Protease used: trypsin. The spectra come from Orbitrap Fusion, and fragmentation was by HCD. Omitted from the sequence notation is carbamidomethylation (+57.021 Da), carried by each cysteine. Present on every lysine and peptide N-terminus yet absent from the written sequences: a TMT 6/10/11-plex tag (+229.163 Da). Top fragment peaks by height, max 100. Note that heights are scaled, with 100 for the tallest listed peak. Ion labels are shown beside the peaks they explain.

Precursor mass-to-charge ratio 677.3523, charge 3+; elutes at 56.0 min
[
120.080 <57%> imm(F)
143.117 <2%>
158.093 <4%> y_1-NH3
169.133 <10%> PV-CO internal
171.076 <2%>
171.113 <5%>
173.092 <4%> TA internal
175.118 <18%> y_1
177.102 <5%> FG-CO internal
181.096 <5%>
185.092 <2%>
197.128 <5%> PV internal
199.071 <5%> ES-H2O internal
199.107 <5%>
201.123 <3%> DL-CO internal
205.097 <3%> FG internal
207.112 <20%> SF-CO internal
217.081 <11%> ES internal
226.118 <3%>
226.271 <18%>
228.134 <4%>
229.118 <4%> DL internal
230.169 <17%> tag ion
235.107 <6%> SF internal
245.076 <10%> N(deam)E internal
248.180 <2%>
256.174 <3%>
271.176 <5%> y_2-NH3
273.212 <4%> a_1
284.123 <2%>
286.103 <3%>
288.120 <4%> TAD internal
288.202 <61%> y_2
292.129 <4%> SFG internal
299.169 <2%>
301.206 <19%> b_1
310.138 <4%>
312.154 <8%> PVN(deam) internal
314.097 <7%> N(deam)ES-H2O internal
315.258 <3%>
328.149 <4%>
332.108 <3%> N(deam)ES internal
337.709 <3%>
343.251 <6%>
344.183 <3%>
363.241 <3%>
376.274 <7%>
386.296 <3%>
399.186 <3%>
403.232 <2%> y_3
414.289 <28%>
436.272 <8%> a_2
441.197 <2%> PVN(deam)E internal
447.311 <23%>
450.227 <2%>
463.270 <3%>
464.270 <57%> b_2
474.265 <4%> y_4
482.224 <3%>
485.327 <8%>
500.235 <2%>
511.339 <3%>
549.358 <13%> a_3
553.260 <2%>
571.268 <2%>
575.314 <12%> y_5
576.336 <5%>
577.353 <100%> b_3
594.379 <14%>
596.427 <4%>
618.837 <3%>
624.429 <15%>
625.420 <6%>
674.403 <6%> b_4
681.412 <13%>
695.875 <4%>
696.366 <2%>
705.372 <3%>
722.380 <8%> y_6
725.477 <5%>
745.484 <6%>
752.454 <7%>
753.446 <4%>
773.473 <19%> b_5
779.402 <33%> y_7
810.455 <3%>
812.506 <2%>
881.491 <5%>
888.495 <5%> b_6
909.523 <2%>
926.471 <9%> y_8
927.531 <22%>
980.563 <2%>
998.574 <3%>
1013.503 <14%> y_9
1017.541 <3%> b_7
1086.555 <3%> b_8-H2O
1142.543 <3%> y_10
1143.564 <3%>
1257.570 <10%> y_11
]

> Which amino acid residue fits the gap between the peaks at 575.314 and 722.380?
They sit 147.066 apart, and that matches phenylalanine (F) (residue mass 147.068).

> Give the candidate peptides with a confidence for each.
* AYLPVN(deam)ESFGFTADLR	0.99

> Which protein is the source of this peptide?
Elongation factor 2 (EEF2, P13639), residues 786 to 801.

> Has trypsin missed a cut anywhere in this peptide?
No, none.

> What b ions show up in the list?
b1, b2, b3, b4, b5, b6 and b7.